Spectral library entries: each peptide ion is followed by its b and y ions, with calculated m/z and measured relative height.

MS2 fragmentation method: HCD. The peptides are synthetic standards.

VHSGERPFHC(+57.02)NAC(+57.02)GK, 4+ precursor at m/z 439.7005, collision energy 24
147.113 22 y1
204.134 22 y2
237.135 185 b2
349.842 33 b9+++
355.141 119 y6++
364.165 43 y3
403.186 33 b10+++
416.190 11 y10+++
423.671 11 y7++
435.202 239 y4
441.200 54 b11+++
455.730 43 b8++
464.879 11 b12+++
478.212 43 y12+++
507.222 999 y13+++
518.223 22 b13+++
524.260 98 b9++
537.230 22 b14+++
545.732 33 y9++
549.245 76 y5
552.909 510 y14+++
661.296 22 b11++
709.276 87 y6
716.814 22 y12++
760.330 54 y13++
910.453 22 b8

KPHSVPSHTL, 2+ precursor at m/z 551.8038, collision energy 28
226.155 999 b2
233.150 350 y2
435.733 559 b8++
439.230 829 y8++
486.257 719 b9++
487.756 450 y9++
549.314 250 b5
554.293 689 y5
733.399 160 b7
740.394 160 y7
870.458 310 b8
877.453 889 y8
974.505 240 y9

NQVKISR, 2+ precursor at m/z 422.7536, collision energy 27
175.119 92 y1
243.109 700 b2
262.151 161 y2
301.703 69 y5++
342.177 218 b3
365.732 172 y6++
375.235 344 y3
503.330 792 y4
602.398 999 y5
730.457 23 y6

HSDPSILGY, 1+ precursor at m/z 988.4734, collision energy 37
182.081 50 y1
225.098 629 b2
239.103 50 y2
340.125 999 b3
352.187 40 y3
437.178 50 b4
524.210 260 b5
637.294 150 b6
649.356 40 y6
750.378 40 b7
807.400 20 b8

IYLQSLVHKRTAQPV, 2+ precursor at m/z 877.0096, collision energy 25
215.139 182 y2
671.383 182 y6
738.936 182 y13++
769.944 999 b13++
799.478 91 y7
936.537 272 y8
1035.606 182 y9

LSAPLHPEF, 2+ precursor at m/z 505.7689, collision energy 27
166.086 100 y1
201.123 430 b2
272.160 20 b3
369.213 10 b4
370.192 340 y6++
392.182 230 y3
405.711 250 y7++
529.241 140 y4
619.356 40 b6
642.325 60 y5
739.377 999 y6
810.414 919 y7
845.452 30 b8
897.446 859 y8

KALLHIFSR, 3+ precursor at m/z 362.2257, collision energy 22
175.119 50 y1
200.139 10 b2
261.655 250 y4++
262.151 200 y2
282.187 380 b5++
313.223 20 b3
330.185 390 y5++
338.729 70 b6++
386.727 230 y6++
409.219 879 y3
426.307 120 b4
443.269 260 y7++
478.787 999 y8++
522.303 450 y4
563.366 190 b5
659.362 90 y5
772.446 40 y6

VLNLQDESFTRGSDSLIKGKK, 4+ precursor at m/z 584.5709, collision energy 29
147.113 200 y1
213.160 679 b2
275.208 20 y2
327.203 509 b3
332.229 110 y3
387.266 120 y7++
440.287 60 b4
460.324 100 y4
479.612 20 y13+++
508.623 70 y14+++
516.806 20 y10++
551.637 80 y15+++
573.408 70 y5
589.979 370 y16+++
594.857 30 y11++
632.666 519 y17+++
645.380 100 y12++
668.685 30 b18+++
670.360 559 y18+++
708.375 729 y19+++
718.915 130 y13++
724.362 30 b13++
730.390 40 b20+++
746.069 200 y20+++
762.431 300 y14++
773.524 60 y7
826.952 250 y15++
884.465 999 y16++
948.495 839 y17++
1005.037 90 y18++
1062.058 30 y19++

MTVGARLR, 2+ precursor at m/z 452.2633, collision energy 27
175.119 976 y1
233.095 999 b2
258.174 46 y4++
286.685 163 y5++
288.203 209 y2
336.219 581 y6++
386.743 906 y7++
389.185 70 b4
444.304 70 y3
515.341 139 y4
572.363 743 y5
616.324 279 b6
671.431 627 y6
729.408 488 b7
772.479 302 y7